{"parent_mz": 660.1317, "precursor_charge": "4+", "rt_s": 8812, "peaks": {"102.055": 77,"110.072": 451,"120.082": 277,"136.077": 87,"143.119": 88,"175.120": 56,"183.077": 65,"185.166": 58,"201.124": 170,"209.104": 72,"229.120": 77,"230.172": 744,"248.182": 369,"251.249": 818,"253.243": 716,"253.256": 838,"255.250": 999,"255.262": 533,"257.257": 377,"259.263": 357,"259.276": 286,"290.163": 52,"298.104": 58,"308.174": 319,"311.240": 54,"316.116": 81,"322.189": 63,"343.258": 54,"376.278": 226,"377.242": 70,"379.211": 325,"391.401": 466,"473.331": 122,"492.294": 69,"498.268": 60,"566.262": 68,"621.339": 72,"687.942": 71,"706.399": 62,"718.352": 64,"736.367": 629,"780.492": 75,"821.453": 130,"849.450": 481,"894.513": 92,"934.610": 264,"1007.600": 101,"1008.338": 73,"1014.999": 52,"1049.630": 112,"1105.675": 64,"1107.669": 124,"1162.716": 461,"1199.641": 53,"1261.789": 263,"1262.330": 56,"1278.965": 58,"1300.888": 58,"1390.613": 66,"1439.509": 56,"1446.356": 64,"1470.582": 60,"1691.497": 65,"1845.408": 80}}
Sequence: GLHALEDIVEADIVIDSNK[+229.1629]K[+229.1629]
Reliability: very high
Modifications: a TMT 6/10/11-plex tag on K19 and a TMT 6/10/11-plex tag on K20
Calculated monoisotopic mass: 2636.4791 Da
Precursor mass error: +7.1 ppm
Explained intensity: 38%
Backbone bonds with an ion: 12 of 19
Organism: Mytilus galloprovincialis
Precursor neutral mass: 2636.498 Da
Residues the ladder does not order: G1-H3, V9-D12, S17-K19
Fragment ions: 230.172 -> tag ion, 736.367 -> b7+, 849.450 -> b8+, 1162.716 -> y6+, 110.072 -> imm(H), 379.211 -> b4+, 308.174 -> b3+, 934.610 -> y4+, 1261.789 -> y7+, 376.278 -> y1+, 821.453 -> a8+, 1049.630 -> y5+, 143.119 -> a2+, 316.116 -> internal EAD, 102.055 -> imm(E), 621.339 -> b6+, 687.942 -> y8++, 492.294 -> b5+, 718.352 -> b7-H2O+, 322.189 -> internal LHA, 298.104 -> internal EAD-H2O, 290.163 -> b3-H2O+

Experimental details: The sample under study is from Mytilus galloprovincialis. The study tests how two cryoprotectants, dimethyl sulfoxide and ethylene glycol, affect Mediterranean mussel oocytes, either alone with flash freezing or followed by monitored slow freezing, against seawater controls. Oocytes from four females were split into five treatments. The 20 samples were TMT-labelled and pooled, so each run holds a mix of conditions. Recorded for this sample: material: oocytes; multiplexed conditions: seawater control, DMSO 1.5 M, ethylene glycol 1.5 M, each cryoprotectant with flash freezing or monitored slow freezing; fraction: 8. The protease used was trypsin. MS instrument: LTQ Orbitrap Elite.